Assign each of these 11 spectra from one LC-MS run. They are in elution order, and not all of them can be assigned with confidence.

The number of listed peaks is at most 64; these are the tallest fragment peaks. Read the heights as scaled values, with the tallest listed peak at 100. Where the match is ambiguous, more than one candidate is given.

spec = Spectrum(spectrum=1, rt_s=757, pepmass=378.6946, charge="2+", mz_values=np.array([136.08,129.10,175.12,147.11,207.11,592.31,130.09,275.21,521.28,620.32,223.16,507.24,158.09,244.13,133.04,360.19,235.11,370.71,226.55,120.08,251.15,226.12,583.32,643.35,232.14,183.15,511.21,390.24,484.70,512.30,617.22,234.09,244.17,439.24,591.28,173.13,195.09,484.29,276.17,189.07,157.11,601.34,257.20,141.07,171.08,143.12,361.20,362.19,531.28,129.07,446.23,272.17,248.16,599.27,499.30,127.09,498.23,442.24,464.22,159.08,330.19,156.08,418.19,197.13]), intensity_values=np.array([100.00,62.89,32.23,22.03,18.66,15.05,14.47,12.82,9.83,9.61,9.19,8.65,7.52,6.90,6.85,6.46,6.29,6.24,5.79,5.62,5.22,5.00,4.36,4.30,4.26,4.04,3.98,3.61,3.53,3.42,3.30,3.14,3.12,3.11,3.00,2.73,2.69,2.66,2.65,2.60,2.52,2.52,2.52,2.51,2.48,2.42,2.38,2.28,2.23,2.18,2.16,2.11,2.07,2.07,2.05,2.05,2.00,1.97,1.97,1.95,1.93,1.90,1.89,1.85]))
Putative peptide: none found

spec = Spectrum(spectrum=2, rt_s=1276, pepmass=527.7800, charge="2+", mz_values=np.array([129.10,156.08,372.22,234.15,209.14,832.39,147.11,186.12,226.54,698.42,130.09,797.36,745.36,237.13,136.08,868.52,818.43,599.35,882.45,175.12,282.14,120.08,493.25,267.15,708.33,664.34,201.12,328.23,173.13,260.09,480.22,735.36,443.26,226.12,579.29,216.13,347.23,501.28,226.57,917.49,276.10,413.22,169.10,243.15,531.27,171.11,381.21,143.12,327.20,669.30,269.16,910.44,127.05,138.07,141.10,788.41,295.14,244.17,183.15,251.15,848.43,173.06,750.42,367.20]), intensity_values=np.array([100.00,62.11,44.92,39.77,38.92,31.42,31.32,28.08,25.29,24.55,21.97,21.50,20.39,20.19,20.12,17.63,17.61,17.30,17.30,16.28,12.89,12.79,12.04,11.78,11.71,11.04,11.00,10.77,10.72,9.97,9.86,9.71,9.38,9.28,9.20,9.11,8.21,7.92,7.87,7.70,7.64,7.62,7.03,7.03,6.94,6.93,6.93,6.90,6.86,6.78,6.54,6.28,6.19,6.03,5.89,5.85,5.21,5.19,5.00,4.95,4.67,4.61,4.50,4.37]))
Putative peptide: HVGDAVELSK 99%
Modifications: none
Cleavages seen: 8 of 9
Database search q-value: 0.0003
Marked peaks: y1-18 = 129.10, y2 = 234.15, a2 = 209.14, y1 = 147.11, y1-17 = 130.09, b2 = 237.13, y8 = 818.43, b7 = 708.33, b5 = 480.22, b6 = 579.29, y2-18 = 216.13, y3 = 347.23, y9 = 917.49, y7^2 = 381.21

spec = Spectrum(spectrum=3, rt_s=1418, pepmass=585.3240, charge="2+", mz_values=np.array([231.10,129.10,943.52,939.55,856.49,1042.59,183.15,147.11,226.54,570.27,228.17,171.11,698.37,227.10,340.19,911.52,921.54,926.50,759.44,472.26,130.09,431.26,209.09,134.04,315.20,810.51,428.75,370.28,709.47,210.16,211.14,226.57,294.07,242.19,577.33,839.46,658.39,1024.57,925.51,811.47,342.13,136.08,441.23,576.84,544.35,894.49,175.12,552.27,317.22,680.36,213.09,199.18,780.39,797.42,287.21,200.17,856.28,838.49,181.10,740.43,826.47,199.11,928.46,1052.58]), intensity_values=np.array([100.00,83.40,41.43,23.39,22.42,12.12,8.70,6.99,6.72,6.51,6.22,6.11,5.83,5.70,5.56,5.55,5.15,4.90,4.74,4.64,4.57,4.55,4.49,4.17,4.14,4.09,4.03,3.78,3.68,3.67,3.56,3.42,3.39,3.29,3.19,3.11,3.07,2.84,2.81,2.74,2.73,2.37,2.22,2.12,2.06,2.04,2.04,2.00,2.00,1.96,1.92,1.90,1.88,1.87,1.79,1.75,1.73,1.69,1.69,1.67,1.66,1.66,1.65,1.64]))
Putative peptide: KIKPEITEPD 99%
Modifications: none
Cleavages seen: 6 of 9
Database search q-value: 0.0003
Marked peaks: y2 = 231.10, b8 = 939.55, internal-PEITE = 570.27, internal-PEI = 340.19, b8-18 = 921.54, y1 = 134.04, b7 = 810.51, b3 = 370.28, b6 = 709.47, b2 = 242.19, y3-18 = 342.13, internal-PEIT = 441.23, y2-18 = 213.09, y8 = 928.46

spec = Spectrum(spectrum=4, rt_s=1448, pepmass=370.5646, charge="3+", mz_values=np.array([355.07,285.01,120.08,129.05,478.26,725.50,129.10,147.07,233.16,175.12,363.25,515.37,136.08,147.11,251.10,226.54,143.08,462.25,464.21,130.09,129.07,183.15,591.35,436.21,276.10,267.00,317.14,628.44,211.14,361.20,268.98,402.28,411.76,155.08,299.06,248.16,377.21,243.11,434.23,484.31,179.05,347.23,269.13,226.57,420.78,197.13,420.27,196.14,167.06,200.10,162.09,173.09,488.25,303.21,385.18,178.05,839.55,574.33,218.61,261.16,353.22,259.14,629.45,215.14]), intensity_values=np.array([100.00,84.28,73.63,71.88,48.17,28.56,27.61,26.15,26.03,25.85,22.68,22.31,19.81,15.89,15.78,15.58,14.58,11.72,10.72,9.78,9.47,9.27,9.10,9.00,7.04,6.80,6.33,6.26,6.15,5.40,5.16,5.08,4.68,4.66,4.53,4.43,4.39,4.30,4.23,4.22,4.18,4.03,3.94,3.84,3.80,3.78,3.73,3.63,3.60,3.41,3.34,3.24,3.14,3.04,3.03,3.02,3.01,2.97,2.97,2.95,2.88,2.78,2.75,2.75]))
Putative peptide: AAGANPILVKR 99%
Modifications: none
Cleavages seen: 9 of 10
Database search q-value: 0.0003
Marked peaks: y6 = 725.50, y1 = 175.12, y6^2 = 363.25, y4 = 515.37, b2 = 143.08, y5 = 628.44, y3 = 402.28, y7-17^2 = 411.76, y9^2 = 484.31, y7^2 iso1 = 420.78, y7^2 = 420.27, b3 = 200.10, y2 = 303.21, b5 = 385.18, y7 = 839.55

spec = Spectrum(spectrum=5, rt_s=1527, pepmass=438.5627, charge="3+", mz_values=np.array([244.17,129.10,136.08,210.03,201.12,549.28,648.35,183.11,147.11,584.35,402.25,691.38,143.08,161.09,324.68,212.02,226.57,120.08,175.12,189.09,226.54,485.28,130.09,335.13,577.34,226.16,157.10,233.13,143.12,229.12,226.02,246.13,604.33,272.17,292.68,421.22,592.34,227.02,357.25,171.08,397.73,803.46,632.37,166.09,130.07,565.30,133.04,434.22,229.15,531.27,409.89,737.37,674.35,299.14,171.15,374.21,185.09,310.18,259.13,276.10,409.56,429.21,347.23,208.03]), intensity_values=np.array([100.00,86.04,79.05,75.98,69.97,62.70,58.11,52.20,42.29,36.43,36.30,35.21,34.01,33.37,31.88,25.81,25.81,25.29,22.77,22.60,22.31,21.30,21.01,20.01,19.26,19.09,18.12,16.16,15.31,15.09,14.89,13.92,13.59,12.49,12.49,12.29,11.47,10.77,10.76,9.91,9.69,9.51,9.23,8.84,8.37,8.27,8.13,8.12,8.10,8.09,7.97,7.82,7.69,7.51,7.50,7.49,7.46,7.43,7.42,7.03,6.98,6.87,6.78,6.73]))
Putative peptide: SPYYNDKVTVK 45%
Marked peaks: y1-18 = 129.10, imm. Y = 136.08, y1 = 147.11, y1-17 = 130.09, a2 = 157.10, y7 = 803.46, y9^2 = 565.30, y2-17 = 229.15, y10^3 iso1 = 409.89, b2 = 185.09, y10^3 = 409.56, y3 = 347.23

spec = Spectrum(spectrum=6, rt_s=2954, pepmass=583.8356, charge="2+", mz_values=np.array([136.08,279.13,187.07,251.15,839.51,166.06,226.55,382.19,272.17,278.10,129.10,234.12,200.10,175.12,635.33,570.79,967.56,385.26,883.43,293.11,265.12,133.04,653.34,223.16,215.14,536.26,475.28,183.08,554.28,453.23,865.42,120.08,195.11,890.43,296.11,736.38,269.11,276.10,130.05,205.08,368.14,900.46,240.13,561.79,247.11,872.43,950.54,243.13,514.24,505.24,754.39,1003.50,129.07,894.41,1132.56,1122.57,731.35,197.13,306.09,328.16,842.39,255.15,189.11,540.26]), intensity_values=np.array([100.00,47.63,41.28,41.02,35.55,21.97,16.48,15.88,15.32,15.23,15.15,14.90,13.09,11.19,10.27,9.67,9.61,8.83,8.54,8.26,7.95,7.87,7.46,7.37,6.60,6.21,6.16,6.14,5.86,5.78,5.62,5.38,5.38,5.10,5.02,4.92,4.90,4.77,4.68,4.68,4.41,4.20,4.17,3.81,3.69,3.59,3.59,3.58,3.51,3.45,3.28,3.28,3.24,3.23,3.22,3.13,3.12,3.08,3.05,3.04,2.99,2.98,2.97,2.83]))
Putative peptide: AQQPLNNIIR 30%
Marked peaks: y7 = 839.51, b2 = 200.10, y1 = 175.12, y8 = 967.56, b2-17 = 183.08, y8-17 = 950.54, b3 = 328.16

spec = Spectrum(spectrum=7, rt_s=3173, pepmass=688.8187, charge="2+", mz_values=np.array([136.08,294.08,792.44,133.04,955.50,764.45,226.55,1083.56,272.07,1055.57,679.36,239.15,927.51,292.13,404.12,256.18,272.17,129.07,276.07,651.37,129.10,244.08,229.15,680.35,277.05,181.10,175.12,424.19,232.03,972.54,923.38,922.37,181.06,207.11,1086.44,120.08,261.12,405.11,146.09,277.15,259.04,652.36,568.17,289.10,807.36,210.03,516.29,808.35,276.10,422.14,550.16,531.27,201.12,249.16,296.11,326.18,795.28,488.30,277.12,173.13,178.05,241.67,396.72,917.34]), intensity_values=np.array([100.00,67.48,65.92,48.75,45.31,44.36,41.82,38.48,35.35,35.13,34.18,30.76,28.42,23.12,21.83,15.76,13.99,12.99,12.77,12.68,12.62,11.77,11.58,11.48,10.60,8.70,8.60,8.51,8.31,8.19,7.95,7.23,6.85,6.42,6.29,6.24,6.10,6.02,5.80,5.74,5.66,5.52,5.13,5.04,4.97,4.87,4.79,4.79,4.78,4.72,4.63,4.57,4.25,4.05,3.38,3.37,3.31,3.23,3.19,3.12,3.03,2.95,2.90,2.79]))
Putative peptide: VRPYYIYQC[+57.0215]D 99%
Modifications: carbamidomethylation on C9
Cleavages seen: 6 of 9
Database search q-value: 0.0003
Marked peaks: imm. Y = 136.08, y2 = 294.08, b6 = 792.44, imm. C(cam) = 133.04, b7 = 955.50, a6 = 764.45, b8 = 1083.56, a8 = 1055.57, b5 = 679.36, b2-17 = 239.15, a7 = 927.51, internal-YQ = 292.13, y3-18 = 404.12, b2 = 256.18, y2-18 = 276.07, internal-PYY = 424.19, internal-PY = 261.12, y3-17 = 405.11, internal-YI = 277.15, y4-17 = 568.17, internal-QC[+57.0215] = 289.10, b4 = 516.29, y3 = 422.14, internal-YI-28 = 249.16, a4 = 488.30, b6^2 = 396.72

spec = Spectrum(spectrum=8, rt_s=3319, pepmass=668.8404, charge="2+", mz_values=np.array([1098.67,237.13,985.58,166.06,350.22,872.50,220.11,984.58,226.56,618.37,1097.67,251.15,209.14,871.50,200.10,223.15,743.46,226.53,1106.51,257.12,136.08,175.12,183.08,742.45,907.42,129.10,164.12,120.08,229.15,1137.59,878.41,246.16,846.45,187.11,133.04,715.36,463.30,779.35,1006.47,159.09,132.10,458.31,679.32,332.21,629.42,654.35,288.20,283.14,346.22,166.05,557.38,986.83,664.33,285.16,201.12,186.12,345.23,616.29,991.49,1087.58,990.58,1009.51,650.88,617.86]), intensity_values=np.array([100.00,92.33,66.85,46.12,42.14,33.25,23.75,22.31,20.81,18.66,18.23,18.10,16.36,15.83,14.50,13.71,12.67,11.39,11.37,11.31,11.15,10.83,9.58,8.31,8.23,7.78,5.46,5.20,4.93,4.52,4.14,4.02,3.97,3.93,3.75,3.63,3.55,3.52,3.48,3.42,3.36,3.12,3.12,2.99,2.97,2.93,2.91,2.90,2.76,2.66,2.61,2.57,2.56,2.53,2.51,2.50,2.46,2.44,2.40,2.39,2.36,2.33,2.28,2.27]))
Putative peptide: AQGAYSGKDIDVL 85%
Modifications: none
Cleavages seen: 8 of 12
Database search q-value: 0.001
Marked peaks: b2 = 200.10, b11 = 1106.51, b3 = 257.12, imm. Y = 136.08, b2-17 = 183.08, y11 = 1137.59, b9 = 878.41, y8 = 846.45, y1 = 132.10, b10 = 991.49, y9 = 1009.51

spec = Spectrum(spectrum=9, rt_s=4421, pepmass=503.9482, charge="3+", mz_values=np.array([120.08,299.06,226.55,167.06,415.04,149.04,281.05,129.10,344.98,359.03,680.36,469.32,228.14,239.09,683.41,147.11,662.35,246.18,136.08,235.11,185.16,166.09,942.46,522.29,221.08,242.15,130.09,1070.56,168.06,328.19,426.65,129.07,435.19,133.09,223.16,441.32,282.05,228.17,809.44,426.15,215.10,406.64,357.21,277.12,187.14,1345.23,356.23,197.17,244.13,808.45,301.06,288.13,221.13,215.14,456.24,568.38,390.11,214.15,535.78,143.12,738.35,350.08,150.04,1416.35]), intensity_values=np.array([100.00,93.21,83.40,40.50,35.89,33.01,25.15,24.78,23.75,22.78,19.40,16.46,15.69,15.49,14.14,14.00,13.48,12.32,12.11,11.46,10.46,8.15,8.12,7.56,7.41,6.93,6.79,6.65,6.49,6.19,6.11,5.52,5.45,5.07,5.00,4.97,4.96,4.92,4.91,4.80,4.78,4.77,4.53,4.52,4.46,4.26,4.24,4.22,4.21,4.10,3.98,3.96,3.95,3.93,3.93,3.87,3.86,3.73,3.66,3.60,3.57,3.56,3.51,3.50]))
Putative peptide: KVQLVDFGTFEVK 99%
Modifications: none
Cleavages seen: 9 of 12
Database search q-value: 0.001
Marked peaks: imm. F = 120.08, y1-18 = 129.10, y6 = 680.36, b4 = 469.32, b6 = 683.41, y1 = 147.11, y6-18 = 662.35, y2 = 246.18, y8 = 942.46, y4 = 522.29, y1-17 = 130.09, internal-LVD = 328.19, internal-GTFE = 435.19, a4 = 441.32, b2 = 228.17, y3-18 = 357.21, b3 = 356.23, b5 = 568.38

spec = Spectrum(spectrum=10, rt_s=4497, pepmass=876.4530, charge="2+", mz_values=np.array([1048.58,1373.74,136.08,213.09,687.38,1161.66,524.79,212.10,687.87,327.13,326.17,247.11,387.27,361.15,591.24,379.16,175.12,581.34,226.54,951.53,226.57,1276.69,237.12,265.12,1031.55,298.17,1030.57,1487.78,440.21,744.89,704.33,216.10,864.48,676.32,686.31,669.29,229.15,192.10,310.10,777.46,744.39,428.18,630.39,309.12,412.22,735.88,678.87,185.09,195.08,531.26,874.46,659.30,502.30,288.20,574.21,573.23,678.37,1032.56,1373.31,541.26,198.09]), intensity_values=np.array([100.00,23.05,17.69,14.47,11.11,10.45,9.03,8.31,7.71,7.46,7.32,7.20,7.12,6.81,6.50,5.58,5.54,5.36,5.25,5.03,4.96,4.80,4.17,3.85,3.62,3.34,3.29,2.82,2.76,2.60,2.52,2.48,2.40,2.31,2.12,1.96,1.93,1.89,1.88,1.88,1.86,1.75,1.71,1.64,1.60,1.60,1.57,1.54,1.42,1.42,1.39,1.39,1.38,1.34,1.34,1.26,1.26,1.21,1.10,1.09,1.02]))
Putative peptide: YTNPDIPSSFKDVIR 99%
Modifications: none
Cleavages seen: 13 of 14
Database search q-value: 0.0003
Marked peaks: y9 = 1048.58, y12 = 1373.74, imm. Y = 136.08, internal-PD = 213.09, y10 = 1161.66, y9^2 = 524.79, internal-NP = 212.10, internal-NPD = 327.13, internal-PDI = 326.17, b2-18 = 247.11, y3 = 387.27, b3-18 = 361.15, b5 = 591.24, b3 = 379.16, y1 = 175.12, y10^2 = 581.34, y8 = 951.53, y11 = 1276.69, a2 = 237.12, b2 = 265.12, y9-17 = 1031.55, internal-IPS = 298.17, y9-18 = 1030.57, y13 = 1487.78, internal-NPDI = 440.21, y13^2 iso1 = 744.89, b6 = 704.33, internal-TN = 216.10, y7 = 864.48, b6-18 = 686.31, y6 = 777.46, y13^2 = 744.39, internal-TNPD = 428.18, y5 = 630.39, y13-17^2 = 735.88, y12-17^2 = 678.87, internal-PS = 185.09, y4 = 502.30, y2 = 288.20, b5-17 = 574.21, b5-18 = 573.23, y12-18^2 = 678.37, internal-TN-18 = 198.09

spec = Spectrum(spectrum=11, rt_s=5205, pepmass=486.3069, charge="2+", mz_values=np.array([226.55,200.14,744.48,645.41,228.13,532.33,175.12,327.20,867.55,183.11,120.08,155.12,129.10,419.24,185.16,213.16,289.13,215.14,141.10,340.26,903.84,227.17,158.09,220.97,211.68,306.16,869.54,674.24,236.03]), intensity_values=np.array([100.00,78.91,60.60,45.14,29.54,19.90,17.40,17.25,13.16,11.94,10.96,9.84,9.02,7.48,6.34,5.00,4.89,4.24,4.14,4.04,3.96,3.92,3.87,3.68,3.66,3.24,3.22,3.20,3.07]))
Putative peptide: NLVILLMR 99%
Modifications: none
Cleavages seen: 6 of 7
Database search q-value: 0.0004
Marked peaks: a2 = 200.14, y6 = 744.48, y5 = 645.41, b2 = 228.13, y4 = 532.33, y1 = 175.12, b3 = 327.20, y3 = 419.24, internal-LV-28 = 185.16, internal-LV = 213.16, y2-17 = 289.13, internal-IL = 227.17, y1-17 = 158.09, y2 = 306.16

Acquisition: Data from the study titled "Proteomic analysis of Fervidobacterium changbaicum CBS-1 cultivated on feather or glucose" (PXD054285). Organism of origin: Fervidobacterium changbaicum. Comparative shotgun proteomics of the thermophilic bacterium Fervidobacterium changbaicum CBS-1 grown anaerobically on chicken feather or glucose as sole carbon source. Cellular proteome and exoproteome were analysed to find enzymes involved in feather keratin degradation. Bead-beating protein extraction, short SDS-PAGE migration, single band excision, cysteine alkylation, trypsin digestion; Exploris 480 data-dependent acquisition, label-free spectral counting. Recorded for this sample: strain: CBS-1; genome: CP026721. Proteolytic enzyme: trypsin. The instrument in this experiment was Orbitrap Exploris 480.